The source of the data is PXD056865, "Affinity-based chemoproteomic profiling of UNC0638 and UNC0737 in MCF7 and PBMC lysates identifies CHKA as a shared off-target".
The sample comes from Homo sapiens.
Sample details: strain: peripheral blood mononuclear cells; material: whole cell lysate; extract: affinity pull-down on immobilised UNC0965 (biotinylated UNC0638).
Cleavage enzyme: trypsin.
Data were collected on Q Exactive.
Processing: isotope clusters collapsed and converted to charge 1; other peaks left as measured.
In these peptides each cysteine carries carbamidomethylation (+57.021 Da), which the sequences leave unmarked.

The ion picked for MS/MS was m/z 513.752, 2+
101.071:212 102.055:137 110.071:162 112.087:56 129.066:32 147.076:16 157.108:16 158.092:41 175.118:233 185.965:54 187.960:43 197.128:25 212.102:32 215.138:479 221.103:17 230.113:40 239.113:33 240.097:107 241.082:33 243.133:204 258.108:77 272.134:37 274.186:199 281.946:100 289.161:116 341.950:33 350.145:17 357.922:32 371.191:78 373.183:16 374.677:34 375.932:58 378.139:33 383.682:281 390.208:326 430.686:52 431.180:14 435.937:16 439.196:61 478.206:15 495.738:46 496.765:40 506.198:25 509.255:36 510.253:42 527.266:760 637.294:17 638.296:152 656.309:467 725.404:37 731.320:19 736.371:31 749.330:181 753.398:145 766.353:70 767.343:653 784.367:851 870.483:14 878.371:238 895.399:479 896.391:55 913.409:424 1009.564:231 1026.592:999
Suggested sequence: LEQEHTNR
Posterior probability: 0.99
Chemical formula: C41H67N15O16; Calculated mass: 1025.4890 Da; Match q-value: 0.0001; Order taken from the database: none
What each peak is: Imm-Q 101.071 | Imm-E 102.055 | Imm-H 110.071 | Imm-R-NH3 112.087 | y1-H2O 157.108 | y1-NH3 158.092 | y1 175.118 | a2 215.138 | internal HT-H2O 221.103 | internal EQ-CO 230.113 | internal HT 239.113 | internal EQ-H2O 240.097 | b2 243.133 | internal EQ 258.108 | y2-NH3 272.134 | y2 289.161 | b3 371.191 | y3-NH3 373.183 | y6-H2O²⁺ 383.682 | y3 390.208 | y4-H2O 509.255 | y4 527.266 | b5 637.294 | y5-H2O 638.296 | y5 656.309 | y6-H2O 766.353 | y6-NH3 767.343 | y6 784.367 | y7-H2O 895.399 | y7 913.409